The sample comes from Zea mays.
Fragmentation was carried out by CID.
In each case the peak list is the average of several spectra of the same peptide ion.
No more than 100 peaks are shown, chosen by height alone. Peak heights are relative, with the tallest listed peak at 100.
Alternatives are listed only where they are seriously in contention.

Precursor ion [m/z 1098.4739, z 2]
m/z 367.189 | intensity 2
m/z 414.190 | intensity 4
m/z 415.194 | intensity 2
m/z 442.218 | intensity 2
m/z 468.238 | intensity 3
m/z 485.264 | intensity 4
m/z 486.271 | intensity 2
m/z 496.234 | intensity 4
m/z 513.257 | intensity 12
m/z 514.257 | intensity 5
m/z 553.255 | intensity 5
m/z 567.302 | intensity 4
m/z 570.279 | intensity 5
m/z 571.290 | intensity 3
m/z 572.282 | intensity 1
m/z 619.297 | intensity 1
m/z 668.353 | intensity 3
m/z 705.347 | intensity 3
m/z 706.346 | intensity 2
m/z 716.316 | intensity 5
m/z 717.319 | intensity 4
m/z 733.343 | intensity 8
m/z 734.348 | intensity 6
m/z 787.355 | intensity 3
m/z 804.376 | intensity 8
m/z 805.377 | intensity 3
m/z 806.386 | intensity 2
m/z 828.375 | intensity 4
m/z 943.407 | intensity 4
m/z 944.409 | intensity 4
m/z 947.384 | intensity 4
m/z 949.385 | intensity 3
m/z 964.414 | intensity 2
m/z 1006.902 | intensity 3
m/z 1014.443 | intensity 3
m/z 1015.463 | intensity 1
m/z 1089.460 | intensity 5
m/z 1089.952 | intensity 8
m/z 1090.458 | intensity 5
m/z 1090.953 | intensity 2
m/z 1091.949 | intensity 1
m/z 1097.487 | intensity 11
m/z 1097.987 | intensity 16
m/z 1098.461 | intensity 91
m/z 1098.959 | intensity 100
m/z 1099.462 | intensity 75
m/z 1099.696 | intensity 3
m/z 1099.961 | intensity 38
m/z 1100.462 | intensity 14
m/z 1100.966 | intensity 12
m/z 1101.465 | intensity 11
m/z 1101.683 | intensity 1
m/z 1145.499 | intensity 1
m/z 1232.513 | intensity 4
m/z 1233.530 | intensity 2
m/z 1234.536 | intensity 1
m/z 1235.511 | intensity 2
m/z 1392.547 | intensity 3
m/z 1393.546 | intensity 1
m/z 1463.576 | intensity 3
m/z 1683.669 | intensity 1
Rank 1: LADNVGYAC(cam)SMADC(cam)TSLGYK (99%)
PTMs: carbamidomethylation on C9 and carbamidomethylation on C14
Elemental formula: C91H142N24O33S3
Calculated monoisotopic mass: 2194.9333 Da
Stretches of unproven order: L1-N4, S16-L17, G18-K20
Marked peaks: 367.19: y3, 414.19: b4, 415.19: b4 13C, 485.26: a5, 486.27: a5 13C, 496.23: b5-NH3, 513.26: b5, 514.26: b5 13C, 553.26: b6-NH3, 567.30: y5, 570.28: b6, 571.29: b6 13C, 668.35: y6, 705.35: a7, 706.35: a7 13C, 716.32: b7-NH3, 717.32: b7-NH3 13C, 733.34: b7, 734.35: b7 13C, 787.36: b8-NH3, 804.38: b8, 805.38: b8 13C, 806.39: b8 13C2, 828.38: y7, 943.41: y8, 944.41: y8 13C, 947.38: b9-NH3, 964.41: b9, 1014.44: y9, 1015.46: y9 13C, 1089.46: prec-H2O 2+, 1089.95: prec-NH3 2+, 1090.46: prec-NH3 2+ 13C, 1090.95: prec-NH3 2+ 13C2, 1098.46: prec 2+, 1098.96: prec 2+ 13C, 1099.46: prec 2+ 13C2, 1099.96: prec 2+ 13C3, 1145.50: y10, 1232.51: y11, 1233.53: y11 13C, 1234.54: y11 13C2, 1235.51: b12-H2O, 1392.55: y12, 1393.55: y12 13C, 1463.58: y13, 1683.67: y15